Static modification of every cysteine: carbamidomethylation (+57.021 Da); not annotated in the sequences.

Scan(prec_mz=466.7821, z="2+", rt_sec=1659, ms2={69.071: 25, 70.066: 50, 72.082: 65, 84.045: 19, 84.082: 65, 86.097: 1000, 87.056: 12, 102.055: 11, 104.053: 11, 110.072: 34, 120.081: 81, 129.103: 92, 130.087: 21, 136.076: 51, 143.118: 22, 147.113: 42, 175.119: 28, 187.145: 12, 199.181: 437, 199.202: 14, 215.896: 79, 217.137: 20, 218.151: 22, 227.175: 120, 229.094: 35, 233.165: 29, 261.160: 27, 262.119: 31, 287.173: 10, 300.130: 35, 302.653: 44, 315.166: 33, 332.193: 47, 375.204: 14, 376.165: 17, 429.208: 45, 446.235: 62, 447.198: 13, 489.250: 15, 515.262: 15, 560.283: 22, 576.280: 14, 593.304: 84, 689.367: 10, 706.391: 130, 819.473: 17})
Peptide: IILFNNAK - high, 99%
PTMs: none
Calculated mass: 931.5491 Da
Error: +0.6 ppm
Explained intensity: 82%
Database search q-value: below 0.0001
Source protein: 60S ribosomal protein L13 (EmuJ_000517800, A0A068Y6J0)
Location: 123-130
Neutral mass: 931.550 Da
Fragment assignments: 147.113 = y1, 218.151 = y2, 332.193 = y3, 446.235 = y4, 593.304 = y5, 706.391 = y6, 819.473 = y7, 227.175 = b2, 129.103 = y1-H2O, 130.087 = y1-NH3, 315.166 = y3-NH3, 429.208 = y4-NH3, 576.280 = y5-NH3, 689.367 = y6-NH3, 199.181 = a2, 229.094 = internal NN, 233.165 = internal LF-CO, 261.160 = internal LF, 262.119 = internal FN, 300.130 = internal NNA, 375.204 = internal LFN, 376.165 = internal FNN, 447.198 = internal FNNA, 84.082 = imm. K-NH3, 86.097 = imm. L/I, 87.056 = imm. N, 120.081 = imm. F

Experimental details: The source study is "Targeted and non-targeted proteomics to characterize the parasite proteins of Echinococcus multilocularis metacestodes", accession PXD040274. Source organism: Echinococcus multilocularis. The sample: material: metacestode vesicle tissue; method: nanoLC C18, Q Exactive, data-dependent label-free. For digestion, trypsin was used. Dissociation method: HCD.